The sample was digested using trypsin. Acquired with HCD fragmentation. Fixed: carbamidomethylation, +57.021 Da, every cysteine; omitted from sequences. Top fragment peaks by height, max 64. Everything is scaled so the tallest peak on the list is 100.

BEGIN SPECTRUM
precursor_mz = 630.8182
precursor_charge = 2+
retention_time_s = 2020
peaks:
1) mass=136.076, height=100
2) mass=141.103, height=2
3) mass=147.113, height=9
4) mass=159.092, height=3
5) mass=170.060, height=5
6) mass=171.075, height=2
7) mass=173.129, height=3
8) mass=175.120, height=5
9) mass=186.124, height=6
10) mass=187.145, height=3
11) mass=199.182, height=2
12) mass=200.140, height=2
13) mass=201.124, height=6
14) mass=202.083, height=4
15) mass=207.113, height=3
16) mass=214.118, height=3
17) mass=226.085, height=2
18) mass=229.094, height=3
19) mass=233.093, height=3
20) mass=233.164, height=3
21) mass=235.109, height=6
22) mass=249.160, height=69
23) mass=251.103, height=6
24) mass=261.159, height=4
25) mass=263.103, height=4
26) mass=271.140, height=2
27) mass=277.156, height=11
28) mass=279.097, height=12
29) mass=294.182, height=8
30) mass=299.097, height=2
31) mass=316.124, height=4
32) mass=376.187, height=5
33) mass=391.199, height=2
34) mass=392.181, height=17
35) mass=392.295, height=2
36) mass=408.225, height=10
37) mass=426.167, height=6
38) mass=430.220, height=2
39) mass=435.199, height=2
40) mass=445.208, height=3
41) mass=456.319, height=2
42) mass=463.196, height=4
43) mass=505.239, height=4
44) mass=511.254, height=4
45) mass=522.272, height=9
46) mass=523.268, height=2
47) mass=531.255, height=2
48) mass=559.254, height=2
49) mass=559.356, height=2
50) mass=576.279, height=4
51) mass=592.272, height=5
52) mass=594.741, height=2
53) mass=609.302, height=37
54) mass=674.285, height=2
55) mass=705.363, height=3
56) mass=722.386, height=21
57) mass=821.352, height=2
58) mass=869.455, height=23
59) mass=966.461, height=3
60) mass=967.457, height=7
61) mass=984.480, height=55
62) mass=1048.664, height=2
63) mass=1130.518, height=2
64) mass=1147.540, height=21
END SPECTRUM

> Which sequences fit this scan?
  IYDFLSNNFK, probability 0.99

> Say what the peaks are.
{"147.113": "y_1", "294.182": "y_2", "408.225": "y_3", "522.272": "y_4", "609.302": "y_5", "722.386": "y_6", "869.455": "y_7", "984.480": "y_8", "1147.540": "y_9", "277.156": "b_2", "392.181": "b_3", "967.457": "b_8", "391.199": "y_3-17", "505.239": "y_4-17", "592.272": "y_5-17", "705.363": "y_6-17", "1130.518": "y_9-17", "249.160": "a_2", "173.129": "int LS-28", "201.124": "int LS", "202.083": "int SN", "229.094": "int NN", "233.164": "int FL-28", "235.109": "int DF-28", "251.103": "int YD-28", "261.159": "int FL", "263.103": "int DF", "279.097": "int YD", "316.124": "int SNN", "376.187": "int DFL", "426.167": "int YDF", "463.196": "int SNNF", "136.076": "imm Y"}

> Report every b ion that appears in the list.
b2, b3 and b8.

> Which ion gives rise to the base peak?
m/z 136.076 is assigned as imm Y, that is, the immonium ion of tyrosine.

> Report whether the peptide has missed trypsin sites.
No, none.

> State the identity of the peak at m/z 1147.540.
Peak m/z 1147.540 -> y_9: the last 9 residues (YDFLSNNFK), charge 1+.